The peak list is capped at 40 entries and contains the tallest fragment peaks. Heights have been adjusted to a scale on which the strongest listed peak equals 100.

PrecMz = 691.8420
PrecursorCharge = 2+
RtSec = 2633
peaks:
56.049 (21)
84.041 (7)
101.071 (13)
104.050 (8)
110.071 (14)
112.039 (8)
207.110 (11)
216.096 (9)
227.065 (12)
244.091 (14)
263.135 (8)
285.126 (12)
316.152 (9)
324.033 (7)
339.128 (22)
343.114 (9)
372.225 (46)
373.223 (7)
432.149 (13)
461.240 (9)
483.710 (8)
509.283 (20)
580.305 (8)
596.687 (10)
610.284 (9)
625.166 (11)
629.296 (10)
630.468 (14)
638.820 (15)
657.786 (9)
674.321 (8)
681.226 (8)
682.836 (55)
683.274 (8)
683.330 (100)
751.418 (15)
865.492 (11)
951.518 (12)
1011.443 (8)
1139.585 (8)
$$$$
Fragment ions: 101.07 a1, 104.05 Imm-M, 110.07 Imm-H, 216.10 a2, 227.07 b2-NH3, 244.09 b2, 372.23 y4, 432.15 b4, 509.28 y5, 610.28 b12-NH3++, 682.84 prec-H2O++, 683.33 prec-NH3++, 751.42 y7, 951.52 y9, 1011.44 b9, 1139.59 y11
Proposed sequence: QDGMSIELHPGAK [0.70]

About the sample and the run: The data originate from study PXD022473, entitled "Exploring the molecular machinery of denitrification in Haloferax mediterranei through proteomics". Species of origin: Haloferax mediterranei ATCC 33500. Conditions of this sample: strain: R-4 (ATCC 33500); material: membrane fraction (detergent micelles); genotype: wild type; treatment: anaerobic with 50 mM nitrate (denitrifying); time: 6 days anaerobic incubation; medium: 20% salt water with 0.5% yeast extract; extract: Triton X-100 solubilised membrane proteins; method: reversed-phase peptide LC, positive ESI QTOF, Auto MS/MS. The proteins had been digested by trypsin. MS2 fragmentation method: CID.